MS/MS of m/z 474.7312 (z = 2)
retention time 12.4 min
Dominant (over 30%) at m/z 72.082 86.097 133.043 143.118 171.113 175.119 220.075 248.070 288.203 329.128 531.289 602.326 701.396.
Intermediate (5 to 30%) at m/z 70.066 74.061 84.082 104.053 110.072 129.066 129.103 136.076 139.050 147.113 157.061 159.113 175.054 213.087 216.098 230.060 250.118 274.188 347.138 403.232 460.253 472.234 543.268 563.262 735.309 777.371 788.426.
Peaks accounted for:
- 175.12: y1
- 288.20: y2
- 403.23: y3
- 460.25: y4
- 531.29: y5
- 602.33: y6
- 701.40: y7
- 788.43: y8
- 248.07: b2
- 347.14: b3
- 230.06: b2-H2O
- 329.13: b3-H2O
- 133.04: a1
- 220.08: a2
- 129.07: internal-AG
- 143.12: internal-VA-CO
- 171.11: internal-VA
- 72.08: V immonium
- 86.10: L/I immonium
Leading candidate: C[Carbamidomethyl]SVAAGDLR [99%]
PTMs: carbamidomethylation on C1
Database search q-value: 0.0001
Protein's organism: Myxococcus xanthus
Order not shown by the fragments: none

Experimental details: The sample is from Myxococcus xanthus DK 1622. Sample conditions: strain: DK1622 derivative. Digestion protease: trypsin. For these measurements the instrument was Q Exactive.